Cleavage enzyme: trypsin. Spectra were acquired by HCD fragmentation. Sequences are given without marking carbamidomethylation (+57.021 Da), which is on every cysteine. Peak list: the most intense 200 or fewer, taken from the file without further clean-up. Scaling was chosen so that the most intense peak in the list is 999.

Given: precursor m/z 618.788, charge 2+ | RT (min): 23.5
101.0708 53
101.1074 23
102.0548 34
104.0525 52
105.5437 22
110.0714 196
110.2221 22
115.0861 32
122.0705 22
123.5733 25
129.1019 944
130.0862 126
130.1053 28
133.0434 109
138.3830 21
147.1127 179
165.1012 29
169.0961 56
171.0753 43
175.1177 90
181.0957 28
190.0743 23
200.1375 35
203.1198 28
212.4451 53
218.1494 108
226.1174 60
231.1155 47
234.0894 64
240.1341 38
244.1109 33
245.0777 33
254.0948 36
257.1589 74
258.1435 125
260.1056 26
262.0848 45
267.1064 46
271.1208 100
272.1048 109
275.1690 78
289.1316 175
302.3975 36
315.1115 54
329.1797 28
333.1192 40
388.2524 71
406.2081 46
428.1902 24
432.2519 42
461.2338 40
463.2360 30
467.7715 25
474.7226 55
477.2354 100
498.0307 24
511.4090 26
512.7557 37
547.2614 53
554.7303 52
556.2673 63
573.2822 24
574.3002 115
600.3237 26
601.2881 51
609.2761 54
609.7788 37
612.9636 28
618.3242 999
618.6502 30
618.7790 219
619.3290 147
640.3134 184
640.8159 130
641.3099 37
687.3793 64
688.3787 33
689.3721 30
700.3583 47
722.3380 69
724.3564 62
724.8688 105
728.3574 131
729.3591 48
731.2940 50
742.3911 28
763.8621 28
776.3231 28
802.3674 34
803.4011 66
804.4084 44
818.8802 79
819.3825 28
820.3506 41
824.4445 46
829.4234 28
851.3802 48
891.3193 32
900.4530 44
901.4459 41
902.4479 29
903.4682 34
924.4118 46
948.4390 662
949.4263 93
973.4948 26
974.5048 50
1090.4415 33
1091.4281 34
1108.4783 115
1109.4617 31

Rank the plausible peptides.
KCPENFNEAK
How sure: confident
Lower-ranked matches: nothing close

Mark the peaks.
129.1019: y1-H2O, 948.4390: y8, 618.7790: prec^2+, 147.1127: y1, 289.1316: b2, 130.0862: y1-NH3, 1108.4783: y9, 133.0434: C(cam) immonium, 272.1048: b2-NH3, 218.1494: y2, 271.1208: b2-H2O, 949.4263: y8 M+1, 722.3380: y6, 474.7226: y8^2+, 554.7303: y9^2+, 731.2940: internal PENFNE, 851.3802: y7, 461.2338: y4, 200.1375: y2-H2O, 102.0548: E immonium, 1091.4281: y9-NH3, 1090.4415: b9, 130.1053: y1-H2O M+1, 776.3231: b6, 329.1797: y3-H2O, 101.1074: a1

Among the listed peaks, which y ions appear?
y1, y2, y4, y6, y7, y8 and y9.

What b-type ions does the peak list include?
b2, b6 and b9.

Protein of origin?
Metabotropic glutamate receptor 2 (Grm2, Q14BI2, Mus musculus), residues 751 to 760 (other genes whose proteins hold it: 3).

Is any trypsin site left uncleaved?
Missed after K1; count 1.